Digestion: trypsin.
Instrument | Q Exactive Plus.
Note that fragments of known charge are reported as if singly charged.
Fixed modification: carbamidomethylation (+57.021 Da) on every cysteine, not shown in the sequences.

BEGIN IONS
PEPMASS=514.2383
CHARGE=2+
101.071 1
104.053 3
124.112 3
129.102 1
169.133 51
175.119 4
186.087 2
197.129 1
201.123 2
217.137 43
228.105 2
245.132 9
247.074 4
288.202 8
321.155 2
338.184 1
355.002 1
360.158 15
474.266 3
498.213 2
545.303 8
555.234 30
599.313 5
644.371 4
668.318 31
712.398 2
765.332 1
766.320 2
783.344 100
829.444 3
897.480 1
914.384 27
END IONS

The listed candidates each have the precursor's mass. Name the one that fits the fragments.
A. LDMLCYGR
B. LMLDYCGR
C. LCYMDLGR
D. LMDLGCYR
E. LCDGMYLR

The answer is D. Matches among the b and y ions: 5 for A, 5 for B, 2 for C, 9 for D and 3 for E.

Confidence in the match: 99%
Peak assignments: 175.119 y1+ | 338.184 y2+ | 498.213 y3+ | 555.234 y4+ | 668.318 y5+ | 783.344 y6+ | 914.384 y7+ | 245.132 b2+ | 360.158 b3+ | 321.155 y2-NH3+ | 765.332 y6-H2O+ | 766.320 y6-NH3+ | 217.137 a2+ | 247.074 int MD | 104.053 imm(M)